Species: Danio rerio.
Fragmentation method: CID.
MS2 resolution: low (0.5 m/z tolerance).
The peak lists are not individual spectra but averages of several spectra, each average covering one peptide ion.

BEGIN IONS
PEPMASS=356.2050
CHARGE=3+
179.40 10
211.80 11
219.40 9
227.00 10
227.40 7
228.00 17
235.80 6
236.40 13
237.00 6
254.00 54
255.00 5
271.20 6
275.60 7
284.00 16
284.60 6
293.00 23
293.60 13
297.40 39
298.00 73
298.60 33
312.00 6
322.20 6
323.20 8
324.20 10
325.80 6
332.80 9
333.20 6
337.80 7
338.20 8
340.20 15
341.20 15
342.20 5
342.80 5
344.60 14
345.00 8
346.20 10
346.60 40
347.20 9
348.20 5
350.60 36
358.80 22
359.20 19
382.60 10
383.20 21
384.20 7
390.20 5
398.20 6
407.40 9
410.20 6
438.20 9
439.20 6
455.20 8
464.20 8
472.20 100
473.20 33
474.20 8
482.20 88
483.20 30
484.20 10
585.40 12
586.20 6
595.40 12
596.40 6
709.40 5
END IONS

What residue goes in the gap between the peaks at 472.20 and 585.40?
gap=113.20; residue=leucine or isoleucine (L/I); residue mass=113.08

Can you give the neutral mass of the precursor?
Computed: 1065.593 Da. Method: (m/z − 1.00728) × 3.

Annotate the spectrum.
254.00 b2
293.00 y5^2
298.00 b5^2
340.20 y3-H2O
342.80 y6^2
350.60 prec-H2O^3
383.20 b3
384.20 b3 M+1
407.40 y7^2
472.20 y4
473.20 y4 M+1
482.20 b4
483.20 b4 M+1
585.40 y5
595.40 b5
596.40 b5 M+1
709.40 b6

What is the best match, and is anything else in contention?
RPEVLNPNK
Estimated confidence: 0.98

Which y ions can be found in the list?
y4, y5, y6 and y7.

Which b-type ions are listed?
b2, b3, b4, b5 and b6.

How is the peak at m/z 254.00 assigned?
For m/z 254.00, the assignment is b2: the first 2 residues (RP), charge 1+.